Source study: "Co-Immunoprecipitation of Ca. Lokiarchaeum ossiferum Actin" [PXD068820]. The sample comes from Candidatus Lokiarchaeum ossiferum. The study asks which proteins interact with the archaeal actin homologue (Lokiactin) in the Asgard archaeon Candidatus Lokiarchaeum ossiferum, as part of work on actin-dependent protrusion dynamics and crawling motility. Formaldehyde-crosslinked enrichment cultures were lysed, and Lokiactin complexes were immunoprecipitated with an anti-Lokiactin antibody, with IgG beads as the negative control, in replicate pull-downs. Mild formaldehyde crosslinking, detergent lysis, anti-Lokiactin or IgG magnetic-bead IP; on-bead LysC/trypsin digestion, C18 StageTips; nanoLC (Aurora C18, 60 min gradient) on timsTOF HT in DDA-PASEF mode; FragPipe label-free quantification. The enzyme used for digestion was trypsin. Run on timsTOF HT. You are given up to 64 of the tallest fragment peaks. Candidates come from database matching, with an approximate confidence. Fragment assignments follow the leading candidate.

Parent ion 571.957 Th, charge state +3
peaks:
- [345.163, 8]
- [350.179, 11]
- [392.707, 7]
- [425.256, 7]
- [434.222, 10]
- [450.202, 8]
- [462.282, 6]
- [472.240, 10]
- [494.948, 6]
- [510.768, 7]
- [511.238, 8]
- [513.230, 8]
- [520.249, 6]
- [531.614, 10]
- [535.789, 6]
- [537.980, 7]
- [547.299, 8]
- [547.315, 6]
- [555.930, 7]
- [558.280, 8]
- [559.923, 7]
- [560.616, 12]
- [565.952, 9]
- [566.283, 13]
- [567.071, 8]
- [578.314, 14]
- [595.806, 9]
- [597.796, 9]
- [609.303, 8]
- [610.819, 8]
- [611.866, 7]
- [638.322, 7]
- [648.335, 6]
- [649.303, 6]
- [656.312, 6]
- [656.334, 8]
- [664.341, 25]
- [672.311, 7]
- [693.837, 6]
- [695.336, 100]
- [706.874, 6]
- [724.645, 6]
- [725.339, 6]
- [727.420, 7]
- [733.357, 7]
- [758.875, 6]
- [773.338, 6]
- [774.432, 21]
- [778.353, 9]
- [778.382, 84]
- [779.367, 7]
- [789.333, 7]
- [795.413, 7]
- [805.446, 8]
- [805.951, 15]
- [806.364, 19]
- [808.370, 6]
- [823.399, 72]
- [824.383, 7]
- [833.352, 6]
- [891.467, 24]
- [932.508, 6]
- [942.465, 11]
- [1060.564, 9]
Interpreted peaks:
  695.336 y6
  823.399 y7 +Q
  664.341 b6
  778.382 b7 +N
  891.467 b8 +I
  806.364 y7-NH3
  565.952 parent-H2O+++
  566.283 parent-NH3+++
ID: RLGYSSNIQSNFEAK [90%]
PTMs: none
Monoisotopic mass: 1712.8482 Da
Matched intensity: 44%
Bonds covered: 4 of 14
Taxon: Candidatus Lokiarchaeum
Measured neutral mass: 1712.849 Da